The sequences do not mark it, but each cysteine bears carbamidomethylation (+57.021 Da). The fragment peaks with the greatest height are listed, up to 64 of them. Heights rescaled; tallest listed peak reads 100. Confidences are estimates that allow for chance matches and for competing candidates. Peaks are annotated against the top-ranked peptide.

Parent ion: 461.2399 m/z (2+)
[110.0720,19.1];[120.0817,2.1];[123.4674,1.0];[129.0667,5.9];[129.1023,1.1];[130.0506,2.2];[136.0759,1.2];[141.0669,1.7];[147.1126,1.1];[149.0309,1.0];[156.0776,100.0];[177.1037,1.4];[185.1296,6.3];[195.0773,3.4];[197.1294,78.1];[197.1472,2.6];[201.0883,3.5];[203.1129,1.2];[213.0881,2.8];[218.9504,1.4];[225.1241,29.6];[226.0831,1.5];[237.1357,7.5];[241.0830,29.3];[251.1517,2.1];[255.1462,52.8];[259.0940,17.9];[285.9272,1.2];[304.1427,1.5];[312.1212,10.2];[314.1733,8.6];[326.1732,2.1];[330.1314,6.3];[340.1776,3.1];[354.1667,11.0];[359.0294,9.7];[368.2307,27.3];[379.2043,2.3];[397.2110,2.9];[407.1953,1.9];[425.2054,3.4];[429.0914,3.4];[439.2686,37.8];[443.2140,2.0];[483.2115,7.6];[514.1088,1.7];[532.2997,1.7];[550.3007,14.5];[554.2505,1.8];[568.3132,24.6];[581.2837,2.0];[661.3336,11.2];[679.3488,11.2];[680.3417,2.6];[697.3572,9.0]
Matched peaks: y1 +H = 156.0776, y2 +V = 255.1462, y3 +L = 368.2307, y4 +A = 439.2686, y5 +E = 568.3132, y6 +E = 697.3572, b2 +[Gln->pyro-Glu]-QL = 225.1241, b3 +E = 354.1667, b4 +E = 483.2115, b5 +A = 554.2505, y2-H2O = 237.1357, y5-H2O = 550.3007, y6-H2O = 679.3488, y6-H2O^2 = 340.1776, a2 = 197.1294, a3 = 326.1732, AL internal = 185.1296, EA internal = 201.0883, EE-H2O internal = 241.0830, EE internal = 259.0940, EEA-H2O internal = 312.1212, EAL internal = 314.1733, EEA internal = 330.1314, LEEA internal = 443.2140, imm. H = 110.0720
Proposed peptides:
#1 [Gln->pyro-Glu]-QLEEALVH (prob. 99%)
Mods: cyclisation to pyroglutamate on the N-terminus
Monoisotopic mass: 920.4603 Da
Protein match: Cingulin-like protein 1 (CGNL1, Q0VF96)
Protein positions: 875-882
Observed mass: 920.465 Da

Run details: The sample analysed here came from Homo sapiens. Note that fragmentation was by HCD.